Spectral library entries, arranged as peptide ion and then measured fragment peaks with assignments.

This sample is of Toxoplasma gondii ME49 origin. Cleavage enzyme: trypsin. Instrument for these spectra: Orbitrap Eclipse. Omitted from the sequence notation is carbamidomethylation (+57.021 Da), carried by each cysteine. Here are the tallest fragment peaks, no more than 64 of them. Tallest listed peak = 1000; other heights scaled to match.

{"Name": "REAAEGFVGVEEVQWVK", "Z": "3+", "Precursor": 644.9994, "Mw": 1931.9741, "peaks": [[106.045, 32], [108.125, 33], [110.071, 45], [117.387, 34], [120.080, 454, "imm F"], [129.102, 247, "y_1-H2O+"], [130.086, 88, "y_1-NH3+"], [131.849, 42], [136.075, 171], [147.113, 137, "y_1+"], [157.097, 122, "int(VG)"], [159.113, 67], [181.500, 102], [201.123, 80], [202.369, 48], [246.182, 105, "y_2+"], [259.092, 90, "int(EE)"], [307.649, 56, "b_6++"], [342.780, 59], [357.178, 81, "int(EVQ)"], [414.214, 70, "int(VQW)"], [428.222, 81, "b_4+"], [432.261, 262, "y_3+"], [509.264, 62], [514.254, 62], [539.288, 94], [543.298, 85, "y_4-NH3+"], [557.271, 124, "b_5+"], [560.321, 135, "y_4+"], [614.291, 644, "b_6+"], [659.389, 200, "y_5+"], [733.366, 400, "a_7+"], [736.314, 93], [737.299, 111], [761.361, 947, "b_7+"], [788.433, 214, "y_6+"], [832.430, 263, "a_8+"], [860.428, 256, "b_8+"], [889.447, 97], [899.457, 104, "y_7-H2O+"], [917.462, 1000], [988.523, 89], [1016.534, 178], [1073.566, 432, "y_9+"], [1275.589, 76]]}
Assignment confidence: 99%

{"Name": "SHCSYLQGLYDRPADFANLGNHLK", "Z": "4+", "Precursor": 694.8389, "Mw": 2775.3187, "peaks": [[110.071, 270, "imm H"], [120.080, 519, "imm F"], [136.075, 442, "imm Y"], [143.118, 142], [185.128, 133], [208.071, 196], [215.139, 153], [225.098, 921, "b_2+"], [268.165, 179], [272.159, 159], [304.118, 156], [309.130, 199, "int(GNH)"], [341.206, 123, "y_6++"], [385.129, 387, "b_3+"], [385.245, 256], [397.255, 164, "y_3+"], [411.132, 131, "int(CSY)"], [422.214, 179, "int(LGNH)"], [472.161, 275, "b_4+"], [568.322, 1000, "y_5+"], [607.231, 197, "a_5+"], [617.217, 560, "b_5-H2O+"], [635.225, 758, "b_5+"], [681.407, 387, "y_6+"], [718.320, 273], [726.891, 196, "y_13++"], [736.344, 133], [748.311, 629, "b_6+"], [778.428, 240, "y_7-NH3+"], [779.412, 144], [795.448, 572, "y_7+"], [807.387, 177], [838.877, 127], [857.424, 485, "y_15-NH3++"], [865.936, 599, "y_15++"], [873.888, 191, "b_15-NH3++"], [876.454, 770], [882.399, 797, "b_15++"], [888.419, 350], [889.425, 434], [890.425, 913], [891.427, 967], [914.460, 156], [933.400, 347, "b_8+"], [934.392, 158], [941.955, 149], [942.468, 408, "y_17-NH3++"], [950.990, 804, "y_17++"], [955.934, 328, "b_16++"], [991.466, 473], [991.943, 226], [999.462, 140], [1003.512, 144], [1004.508, 320], [1006.509, 337, "y_18-NH3++"], [1013.563, 184, "y_9+"], [1015.014, 277, "y_18++"], [1046.469, 152, "b_9+"], [1048.472, 296, "b_18++"], [1092.526, 255], [1103.592, 127], [1174.614, 240], [1220.573, 124], [1379.662, 143]]}
Assignment confidence: 99%

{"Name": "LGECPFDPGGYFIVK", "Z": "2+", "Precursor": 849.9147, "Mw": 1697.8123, "peaks": [[107.981, 29], [120.081, 82, "imm F"], [129.066, 43], [129.102, 45, "y_1-H2O+"], [133.043, 89, "imm C(cam)"], [136.076, 46, "imm Y"], [143.117, 40, "a_2+"], [147.113, 40, "y_1+"], [171.113, 122, "b_2+"], [175.121, 41], [178.083, 40], [181.523, 80], [246.181, 59, "y_2+"], [290.081, 144, "int(EC)"], [300.157, 166, "b_3+"], [317.183, 88], [347.103, 100, "int(GEC)"], [360.155, 116, "int(PFD)"], [388.143, 52], [432.188, 87, "a_4+"], [460.188, 181, "b_4+"], [494.235, 49], [506.331, 82, "y_4+"], [520.189, 82, "int(CPFD)"], [522.238, 82, "int(PGGYF)"], [580.321, 63], [620.323, 96, "y_11++"], [635.323, 110, "int(PGGYFI)"], [700.340, 171, "y_12++"], [734.384, 110], [819.335, 81, "b_7+"], [880.496, 1000, "y_8+"], [905.482, 79], [995.521, 173, "y_9+"], [1075.560, 57], [1093.535, 74], [1142.589, 69, "y_10+"], [1239.644, 707, "y_11+"]]}
Assignment confidence: 99%

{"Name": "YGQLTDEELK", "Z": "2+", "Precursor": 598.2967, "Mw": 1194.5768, "peaks": [[86.096, 133, "imm L/I"], [90.085, 24], [101.071, 272, "imm Q"], [110.071, 47], [129.102, 130, "y_1-H2O+"], [130.086, 51, "y_1-NH3+"], [136.075, 1000, "imm Y"], [145.096, 37], [147.113, 137, "y_1+"], [163.185, 43], [175.119, 126], [186.087, 104, "int(GQ)"], [187.144, 337, "int(LT-CO)"], [193.098, 72, "a_2+"], [197.129, 88, "int(LT-H2O)"], [215.139, 96, "int(LT)"], [221.092, 160, "b_2+"], [228.133, 59], [238.120, 104], [256.977, 49], [258.348, 45], [260.197, 133, "y_2+"], [326.171, 47], [349.152, 345, "b_3+"], [371.230, 61, "y_3-H2O+"], [374.118, 63, "int(DEE)"], [389.237, 63, "y_3+"], [434.240, 65], [470.244, 52], [475.171, 67, "int(TDEE)"], [479.247, 209, "y_8-H2O++"], [518.283, 139, "y_4+"], [588.253, 77], [633.311, 202, "y_5+"], [702.321, 53], [703.308, 51], [734.358, 784, "y_6+"], [769.414, 62], [847.442, 777, "y_7+"], [855.337, 78], [958.474, 150, "y_8-NH3+"], [975.488, 96], [981.406, 276], [997.482, 82], [1015.488, 129, "y_9-NH3+"], [1032.521, 568, "y_9+"]]}
Assignment confidence: 99%